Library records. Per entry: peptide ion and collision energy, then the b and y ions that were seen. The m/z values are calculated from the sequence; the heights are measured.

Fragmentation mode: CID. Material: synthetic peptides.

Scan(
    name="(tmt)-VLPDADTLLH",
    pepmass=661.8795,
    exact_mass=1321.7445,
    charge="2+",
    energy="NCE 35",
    MZ=[269.161, 299.663, 329.239, 382.245, 392.695, 441.222, 442.323, 483.293, 497.764, 539.375, 654.402, 669.357, 725.440, 840.466, 881.436, 941.514, 994.520, 1054.598, 1167.682],
    intensity=[120, 20, 70, 30, 10, 20, 190, 130, 390, 20, 240, 80, 30, 280, 100, 170, 50, 350, 1000],
    assignment=["y2", "y5 2+", "b1", "y3", "y7 2+", "y8 2+", "b2", "y4", "y9 2+", "b3", "b4", "y6", "b5", "b6", "y8", "b7", "y9", "b8", "b9"]
)

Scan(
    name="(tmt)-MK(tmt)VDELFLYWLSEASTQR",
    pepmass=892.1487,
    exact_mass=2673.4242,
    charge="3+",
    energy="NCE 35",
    MZ=[359.738, 466.786, 491.257, 531.307, 562.294, 587.849, 661.383, 691.337, 717.925, 718.469, 778.369, 799.457, 807.420, 817.537, 871.941, 929.455, 949.039, 992.555, 1077.532, 1092.594, 1136.110, 1174.691, 1240.596, 1250.664, 1353.680, 1597.906, 1742.875],
    intensity=[70, 190, 90, 60, 190, 360, 590, 40, 860, 610, 430, 1000, 80, 140, 180, 40, 480, 70, 160, 150, 70, 40, 110, 190, 120, 70, 50],
    assignment=["b2 2+", "b4 2+", "y4", "b5 2+", "y5", "b6 2+", "b7 2+", "y6", "b8 2+", "b2", "y7", "b9 2+", "y13 2+", "b3", "y14 2+", "y15 2+", "b11 2+", "b12 2+", "y9", "b14 2+", "b15 2+", "b6", "y10", "b17 2+", "y11", "b9", "y14"]
)

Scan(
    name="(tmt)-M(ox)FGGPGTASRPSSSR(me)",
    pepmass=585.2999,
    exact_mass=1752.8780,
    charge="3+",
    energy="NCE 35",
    MZ=[189.135, 274.145, 276.167, 352.196, 363.199, 377.206, 395.712, 431.230, 450.231, 481.754, 510.265, 524.274, 547.283, 558.791, 604.308, 615.813, 638.317, 652.835, 689.347, 696.351, 703.385, 735.370, 739.867, 783.383, 790.417, 792.391, 861.454, 893.439, 964.476],
    intensity=[60, 40, 10, 30, 10, 60, 20, 120, 40, 20, 30, 60, 390, 1000, 90, 160, 120, 10, 370, 10, 30, 40, 50, 200, 50, 120, 50, 20, 20],
    assignment=["y1", "y5 2+", "y2", "y6 2+", "y3", "b1", "y7 2+", "y8 2+", "y4", "y9 2+", "y10 2+", "b2", "y5", "y11 2+", "b10 2+", "y13 2+", "b4", "b11 2+", "y14 2+", "b12 2+", "y6", "b5", "b13 2+", "b14 2+", "y7", "b6", "y8", "b7", "b8"]
)

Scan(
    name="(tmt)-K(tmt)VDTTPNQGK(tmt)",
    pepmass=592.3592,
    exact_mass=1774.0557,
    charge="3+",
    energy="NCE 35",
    MZ=[294.218, 338.203, 343.752, 376.276, 386.729, 401.265, 433.297, 437.253, 451.789, 502.313, 545.291, 550.839, 561.356, 587.428, 607.861, 671.890, 675.399, 686.497, 700.401, 772.451, 801.523, 873.499, 902.571, 974.547, 1003.619, 1089.574],
    intensity=[16, 32, 48, 242, 145, 1000, 258, 32, 161, 516, 81, 113, 339, 48, 65, 177, 81, 48, 48, 355, 161, 32, 16, 274, 161, 32],
    assignment=["b1 2+", "y4 2+", "b2 2+", "y1", "y5 2+", "b3 2+", "y2", "y6 2+", "b4 2+", "b5 2+", "y8 2+", "b6 2+", "y3", "b1", "b7 2+", "b8 2+", "y4", "b2", "b9 2+", "y5", "b3", "y6", "b4", "y7", "b5", "y8"]
)

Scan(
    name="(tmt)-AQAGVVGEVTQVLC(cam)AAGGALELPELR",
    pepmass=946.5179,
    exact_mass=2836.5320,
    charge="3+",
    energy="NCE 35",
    MZ=[288.203, 314.195, 417.246, 429.266, 435.258, 499.287, 500.303, 514.298, 527.798, 557.324, 627.382, 656.393, 678.851, 735.393, 755.461, 756.425, 784.927, 812.483, 848.956, 869.509, 899.480, 997.568, 1013.536, 1040.594, 1042.046, 1054.589, 1125.626, 1141.115, 1141.641, 1169.625, 1196.663, 1205.144, 1269.173, 1269.700, 1356.694, 1368.768, 1469.778, 1481.853, 1641.883, 1712.920, 1783.957, 1840.979],
    intensity=[70, 10, 20, 20, 10, 20, 10, 650, 10, 70, 440, 60, 30, 30, 100, 200, 20, 160, 50, 170, 10, 80, 20, 100, 230, 130, 80, 1000, 410, 20, 30, 30, 20, 100, 20, 140, 40, 100, 20, 30, 90, 20],
    assignment=["y2", "y5 2+", "y3", "b2", "y7 2+", "y9 2+", "b3", "y4", "y10 2+", "b4", "y5", "b5", "y13 2+", "y14 2+", "b6", "y6", "y15 2+", "b7", "y16 2+", "y7", "y17 2+", "y9", "y19 2+", "b9", "y20 2+", "y10", "y11", "y22 2+", "b10", "y23 2+", "y12", "y24 2+", "y25 2+", "b11", "y13", "b12", "y14", "b13", "b14", "b15", "b16", "b17"]
)

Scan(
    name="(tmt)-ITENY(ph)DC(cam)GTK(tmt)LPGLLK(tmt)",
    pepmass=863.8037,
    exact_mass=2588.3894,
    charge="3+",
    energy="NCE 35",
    MZ=[301.726, 343.254, 376.276, 444.302, 489.360, 573.345, 602.444, 613.934, 659.465, 664.458, 687.387, 692.968, 756.518, 772.984, 830.497, 869.602, 917.447, 930.417, 952.012, 965.973, 994.484, 1009.033, 1045.444, 1051.026, 1107.568, 1124.078, 1205.475, 1262.496, 1327.908, 1384.929],
    intensity=[40, 70, 200, 40, 100, 60, 80, 100, 70, 30, 70, 80, 610, 1000, 50, 50, 440, 40, 20, 50, 20, 70, 380, 50, 70, 180, 30, 20, 10, 20],
    assignment=["y3 2+", "b1", "y1", "b2", "y2", "b3", "y3", "y7 2+", "y4", "y8 2+", "b4", "y9 2+", "y5", "y10 2+", "y11 2+", "y6", "b11 2+", "b5", "y12 2+", "b12 2+", "b13 2+", "y13 2+", "b6", "b14 2+", "b15 2+", "y15 2+", "b7", "b8", "y8", "y9"]
)

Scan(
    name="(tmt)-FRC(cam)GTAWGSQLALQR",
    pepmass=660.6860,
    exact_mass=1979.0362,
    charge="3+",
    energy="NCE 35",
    MZ=[267.173, 300.695, 303.178, 347.189, 364.724, 375.700, 377.239, 416.262, 426.223, 461.742, 487.299, 529.791, 533.340, 554.782, 565.309, 583.292, 600.383, 615.833, 626.808, 644.344, 690.838, 693.370, 724.359, 728.441, 747.380, 750.392, 782.898, 802.410, 815.473, 839.440, 851.440, 872.495, 903.470, 922.477, 1058.574, 1108.556, 1129.611, 1165.577, 1252.609, 1287.680, 1380.668],
    intensity=[23, 23, 46, 23, 23, 34, 69, 126, 92, 126, 345, 57, 34, 218, 34, 276, 322, 34, 207, 207, 954, 23, 46, 161, 667, 23, 1000, 115, 195, 379, 34, 575, 437, 126, 149, 23, 46, 46, 11, 11, 23],
    assignment=["b2 2+", "y5 2+", "y2", "b3 2+", "y6 2+", "b4 2+", "b1", "y3", "b5 2+", "b6 2+", "y4", "y9 2+", "b2", "b7 2+", "y10 2+", "b8 2+", "y5", "y11 2+", "b9 2+", "y12 2+", "b10 2+", "b3", "y13 2+", "y6", "b11 2+", "b4", "b12 2+", "y14 2+", "y7", "b13 2+", "b5", "y8", "b14 2+", "b6", "y9", "b7", "y10", "b8", "b9", "y12", "b10"]
)

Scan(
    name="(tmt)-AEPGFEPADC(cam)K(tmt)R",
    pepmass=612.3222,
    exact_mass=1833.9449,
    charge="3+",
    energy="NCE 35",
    MZ=[175.119, 301.207, 346.707, 404.221, 430.250, 488.266, 532.377, 552.787, 584.324, 626.321, 654.832, 692.407, 703.358, 731.393, 767.880, 807.434, 830.924, 860.435, 975.524, 1028.525, 1143.552],
    intensity=[10, 70, 480, 40, 260, 1000, 10, 20, 80, 20, 20, 40, 620, 100, 50, 20, 90, 430, 50, 10, 170],
    assignment=["y1", "b1", "y3 2+", "y4 2+", "b2", "y6 2+", "y2", "y7 2+", "b4", "y8 2+", "y9 2+", "y3", "y10 2+", "b5", "y11 2+", "y4", "b11 2+", "b6", "y6", "b8", "b9"]
)

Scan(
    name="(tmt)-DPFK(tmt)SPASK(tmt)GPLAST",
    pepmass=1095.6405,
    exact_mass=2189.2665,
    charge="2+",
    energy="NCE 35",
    MZ=[345.197, 801.485, 823.498, 852.008, 902.551, 923.546, 946.576, 957.077, 989.583, 992.595, 1033.608, 1036.111, 1157.673, 1201.698, 1244.705, 1846.084],
    intensity=[20, 30, 50, 50, 20, 1000, 50, 90, 30, 160, 40, 90, 80, 20, 60, 40],
    assignment=["b1", "y12 2+", "b9 2+", "b10 2+", "y7", "y14 2+", "b4", "b12 2+", "y8", "b13 2+", "b5", "b14 2+", "y10", "b7", "y11", "y14"]
)

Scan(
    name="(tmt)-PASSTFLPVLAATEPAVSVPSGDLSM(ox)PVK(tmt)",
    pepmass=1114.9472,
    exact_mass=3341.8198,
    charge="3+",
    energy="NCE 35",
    MZ=[376.276, 572.397, 638.344, 673.372, 687.879, 719.432, 731.395, 780.929, 806.464, 816.447, 820.440, 864.974, 919.548, 929.495, 933.524, 980.019, 1015.537, 1030.577, 1034.575, 1051.056, 1091.597, 1129.646, 1157.132, 1178.629, 1242.729, 1262.201, 1275.682, 1313.767, 1335.735, 1374.750, 1384.804, 1386.259, 1461.782, 1485.851, 1560.850, 1614.894, 1728.940, 1882.052],
    intensity=[60, 160, 120, 20, 20, 40, 30, 10, 40, 10, 50, 140, 50, 30, 170, 30, 20, 10, 50, 70, 30, 50, 40, 20, 50, 10, 1000, 80, 10, 60, 60, 60, 100, 40, 10, 330, 60, 30],
    assignment=["y1", "y3", "y10 2+", "b5", "y11 2+", "y4", "y12 2+", "y13 2+", "y5", "y14 2+", "b6", "y15 2+", "y6", "y16 2+", "b7", "y17 2+", "y18 2+", "b8", "y7", "y19 2+", "y8", "b9", "y21 2+", "y9", "b10", "y23 2+", "y10", "b11", "y24 2+", "y11", "b12", "y25 2+", "y12", "b13", "y13", "b14", "y15", "b17"]
)

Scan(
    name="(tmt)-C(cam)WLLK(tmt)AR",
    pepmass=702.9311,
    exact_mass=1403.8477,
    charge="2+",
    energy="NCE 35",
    MZ=[246.156, 358.753, 390.201, 415.295, 508.334, 576.280, 580.357, 603.414, 615.875, 716.498, 802.448, 829.582, 1015.661, 1159.706, 1230.743],
    intensity=[45, 23, 716, 11, 170, 500, 943, 409, 716, 489, 443, 557, 1000, 330, 648],
    assignment=["y2", "y4 2+", "b1", "y5 2+", "y6 2+", "b2", "b5 2+", "y3", "b6 2+", "y4", "b4", "y5", "y6", "b5", "b6"]
)